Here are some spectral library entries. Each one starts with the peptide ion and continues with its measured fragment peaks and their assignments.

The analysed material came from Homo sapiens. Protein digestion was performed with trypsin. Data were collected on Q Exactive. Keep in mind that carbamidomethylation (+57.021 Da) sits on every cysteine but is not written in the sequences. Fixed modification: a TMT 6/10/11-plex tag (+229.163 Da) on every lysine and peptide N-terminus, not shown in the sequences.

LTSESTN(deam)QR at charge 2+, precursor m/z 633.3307
[1109.539, 2]
[1107.543, 5]
[1091.527, 3]
[963.480, 15] b7
[891.497, 2]
[848.457, 3] b6
[820.456, 4] a6
[791.344, 2]
[790.342, 2]
[747.404, 9] b5
[729.395, 3] b5-18
[719.412, 2] a5
[705.417, 3]
[676.299, 9]
[660.375, 11] b4
[635.314, 7]
[630.340, 3]
[614.316, 3]
[589.386, 10]
[588.356, 3]
[579.279, 5]
[561.270, 9]
[531.333, 5] b3
[513.324, 2] b3-18
[503.338, 3] a3
[475.325, 11]
[444.301, 8] b2
[418.203, 3] y3
[401.177, 2] y3-17
[400.274, 2]
[400.193, 3] y3-18
[376.274, 9]
[372.199, 5]
[359.211, 5]
[343.253, 15] b1
[331.217, 3]
[329.156, 3]
[315.259, 12] a1
[303.177, 100] y2
[286.150, 19] y2-17
[285.166, 9] y2-18
[269.124, 6]
[268.140, 8]
[267.156, 4]
[252.097, 4]
[244.129, 3]
[244.092, 2] N(deam)Q internal
[230.170, 57] cleaved tag
[229.166, 2]
[227.102, 4]
[226.118, 2]
[225.134, 2]
[188.159, 10]
[176.159, 7]
[175.156, 3]
[175.119, 27] y1
[171.076, 2]
[158.092, 5] y1-17
[157.108, 3] y1-18
[154.061, 4]
[116.070, 7]
[115.086, 3]
[112.087, 5] imm(R-17)
[110.071, 3]
Chance of being right: 99%

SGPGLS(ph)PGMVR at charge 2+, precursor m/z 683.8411
[1129.568, 11]
[1128.592, 7]
[1111.567, 44]
[1110.564, 22]
[1094.552, 7]
[1093.553, 6]
[1039.529, 12]
[995.516, 10] b9-98
[967.520, 9]
[952.498, 18] y10-98
[895.477, 11] y9-98
[883.535, 22]
[864.477, 15] b8-98
[729.401, 7]
[728.411, 12]
[710.401, 32] b6-98
[701.402, 5]
[643.888, 15]
[643.857, 18]
[641.380, 13] b5
[634.850, 58] precursor-98(2+)
[614.371, 6]
[613.386, 21] a5
[604.291, 17]
[568.273, 6]
[559.301, 68] y5
[543.333, 15]
[542.275, 12] y5-17
[530.349, 22]
[528.297, 28] b4
[433.296, 9]
[432.742, 16]
[428.306, 5]
[404.232, 16]
[390.234, 34]
[386.223, 25]
[376.275, 15]
[374.223, 19] b2
[368.213, 6]
[359.028, 8]
[357.195, 6]
[346.228, 8] a2
[329.238, 8]
[317.202, 30] b1
[289.207, 18] a1
[286.150, 6]
[286.121, 10] PGM internal
[274.187, 7] y2
[257.160, 9] y2-17
[248.180, 20]
[230.170, 100] cleaved tag
[212.102, 6] GPG internal
[203.121, 6]
[188.159, 21]
[176.159, 16]
[175.156, 11]
[175.119, 55] y1
[167.081, 9]
[158.092, 11] y1-17
[155.081, 10]
[116.070, 10]
[115.087, 10]
[112.087, 8] imm(R-17)
[110.071, 7]
Chance of being right: 99%